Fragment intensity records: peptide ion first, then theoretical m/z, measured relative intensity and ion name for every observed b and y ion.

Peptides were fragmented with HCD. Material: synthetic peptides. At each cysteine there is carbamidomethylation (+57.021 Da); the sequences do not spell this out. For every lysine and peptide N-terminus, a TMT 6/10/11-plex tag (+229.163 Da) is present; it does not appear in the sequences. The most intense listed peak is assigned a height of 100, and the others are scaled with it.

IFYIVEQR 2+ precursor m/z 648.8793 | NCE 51
[175.12,57] [y1]
[303.18,45] [y2]
[343.25,79] [b1]
[432.22,4] [y3]
[490.32,100] [b2]
[531.29,4] [y4]
[644.37,3] [y5]
[653.39,52] [b3]
[766.47,7] [b4]
[807.44,2] [y6]
[954.50,2] [y7]

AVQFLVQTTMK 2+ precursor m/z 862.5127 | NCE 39
[301.21,100] [b1]
[376.28,60] [y1]
[400.28,82] [b2]
[507.32,36] [y2]
[528.33,91] [b3]
[608.36,36] [y3]
[675.40,88] [b4]
[709.41,42] [y4]
[788.49,83] [b5]
[837.47,50] [y5]
[887.56,46] [b6]
[936.54,40] [y6]
[1015.61,23] [b7]
[1049.62,23] [y7]
[1116.66,9] [b8]
[1196.69,18] [y8]
[1217.71,2] [b9]
[1324.75,13] [y9]
[1423.82,8] [y10]

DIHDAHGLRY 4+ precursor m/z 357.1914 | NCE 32
[182.08,2] [y1]
[226.14,1] [y3++]
[298.17,12] [b3++]
[306.83,5] [b6+++]
[323.18,18] [y5++]
[323.49,10] [y8+++]
[338.18,13] [y2]
[345.20,100] [b1]
[355.69,30] [b4++]
[358.70,4] [y6++]
[361.19,2] [y9+++]
[391.21,5] [b5++]
[416.21,9] [y7++]
[451.27,11] [y3]
[458.28,37] [b2]
[459.74,1] [b6++]
[484.74,16] [y8++]
[488.25,2] [b7++]
[508.29,70] [y4]
[595.34,1] [b3]
[645.35,9] [y5]
[710.37,6] [b4]
[716.38,11] [y6]
[781.40,3] [b5]
[831.41,12] [y7]